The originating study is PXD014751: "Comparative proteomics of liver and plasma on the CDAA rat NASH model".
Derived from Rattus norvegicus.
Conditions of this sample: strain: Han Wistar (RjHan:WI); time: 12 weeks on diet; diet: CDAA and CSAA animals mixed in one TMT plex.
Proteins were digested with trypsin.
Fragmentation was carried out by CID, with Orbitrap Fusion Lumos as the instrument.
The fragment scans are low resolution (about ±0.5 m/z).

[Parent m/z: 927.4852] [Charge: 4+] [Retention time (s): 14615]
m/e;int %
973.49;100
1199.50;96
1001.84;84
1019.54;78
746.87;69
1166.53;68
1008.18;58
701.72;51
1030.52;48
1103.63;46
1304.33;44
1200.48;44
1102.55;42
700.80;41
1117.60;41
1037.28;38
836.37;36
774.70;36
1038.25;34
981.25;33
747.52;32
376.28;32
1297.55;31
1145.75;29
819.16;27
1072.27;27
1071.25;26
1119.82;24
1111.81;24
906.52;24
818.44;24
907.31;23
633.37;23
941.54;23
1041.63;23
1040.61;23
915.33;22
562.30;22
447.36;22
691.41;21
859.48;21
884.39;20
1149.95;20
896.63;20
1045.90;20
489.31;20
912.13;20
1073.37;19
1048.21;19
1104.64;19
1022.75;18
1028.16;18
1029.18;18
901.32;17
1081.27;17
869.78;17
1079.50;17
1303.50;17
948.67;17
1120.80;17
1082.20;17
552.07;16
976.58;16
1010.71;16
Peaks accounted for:
376.28	y_1
489.31	y_2
1103.63	y_7
1303.50	y_20 2+
691.41	b_4
859.48	b_6
973.49	b_7
1102.55	b_8
1199.50	b_9
1037.28	b_16 2+
1028.16	b_16-H2O 2+
1104.64	y_7 isotope
1200.48	b_9 isotope
Plausible peptides: {"[TMT6plex]-TLSC[Carbamidomethyl]PANEPQIEQDFISFPSINLQQMLK[TMT6plex]": "fairly confident, 90%"}
PTMs: a TMT 6/10/11-plex tag on the N-terminus, carbamidomethylation on C4 and a TMT 6/10/11-plex tag on K28 | Precursor error: -0.9 ppm | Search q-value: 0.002 | Protein match: Protein O-glucosyltransferase 3 (Poglut3, Q566E5) | Protein positions: 154-181 | Order taken from the database: T1-C4, P5-A6, Q10-I16, S17-I21, N22-M26